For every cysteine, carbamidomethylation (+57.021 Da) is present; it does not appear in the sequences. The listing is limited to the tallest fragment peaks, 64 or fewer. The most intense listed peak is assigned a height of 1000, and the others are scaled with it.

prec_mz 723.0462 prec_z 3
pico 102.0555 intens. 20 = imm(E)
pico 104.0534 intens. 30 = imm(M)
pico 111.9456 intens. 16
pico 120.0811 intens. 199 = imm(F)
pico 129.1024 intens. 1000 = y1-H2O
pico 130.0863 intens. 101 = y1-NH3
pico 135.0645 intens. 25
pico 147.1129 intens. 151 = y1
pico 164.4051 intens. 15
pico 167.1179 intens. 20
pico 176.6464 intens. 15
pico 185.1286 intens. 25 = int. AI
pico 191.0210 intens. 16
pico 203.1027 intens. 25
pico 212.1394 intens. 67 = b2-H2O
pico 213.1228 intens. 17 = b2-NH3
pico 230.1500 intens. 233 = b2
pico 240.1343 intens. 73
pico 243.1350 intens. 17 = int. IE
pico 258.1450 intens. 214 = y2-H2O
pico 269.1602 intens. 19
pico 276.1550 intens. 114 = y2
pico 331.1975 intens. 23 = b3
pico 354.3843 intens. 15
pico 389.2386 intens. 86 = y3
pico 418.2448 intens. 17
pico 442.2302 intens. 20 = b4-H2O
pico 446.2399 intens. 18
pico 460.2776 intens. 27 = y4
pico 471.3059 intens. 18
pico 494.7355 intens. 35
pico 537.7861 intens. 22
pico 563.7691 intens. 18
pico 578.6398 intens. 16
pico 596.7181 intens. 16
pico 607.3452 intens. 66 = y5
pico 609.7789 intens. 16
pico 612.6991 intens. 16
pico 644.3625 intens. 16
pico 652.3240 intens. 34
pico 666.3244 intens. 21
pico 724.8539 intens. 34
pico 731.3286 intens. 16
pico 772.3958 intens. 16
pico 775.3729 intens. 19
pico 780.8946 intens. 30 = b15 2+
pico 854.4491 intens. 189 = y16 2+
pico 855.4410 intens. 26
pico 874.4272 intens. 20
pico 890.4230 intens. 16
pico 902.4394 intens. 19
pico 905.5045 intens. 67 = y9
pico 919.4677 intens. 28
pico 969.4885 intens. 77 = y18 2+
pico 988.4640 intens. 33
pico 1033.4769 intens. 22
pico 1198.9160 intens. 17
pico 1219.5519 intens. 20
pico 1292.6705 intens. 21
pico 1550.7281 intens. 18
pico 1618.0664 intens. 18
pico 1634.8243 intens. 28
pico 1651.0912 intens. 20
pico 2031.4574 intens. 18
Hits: {"TKTEPYRSPAMAGGLFAIEK": "90%"}
Formula: C97H155N25O29S
Theoretical neutral mass: 2166.1143 Da
Error: +1.1 ppm
Bonds covered: 9 of 19
Protein match: N-acetylgalactosaminyltransferase 7 (Galnt7, Q80VA0)
Measured neutral mass: 2166.117 Da

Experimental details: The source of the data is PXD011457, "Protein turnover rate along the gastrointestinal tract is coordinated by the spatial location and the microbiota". Sample: Mus musculus. Sample details: fraction: SAX fraction pH 11. The protease used was trypsin. The fragments were produced by HCD.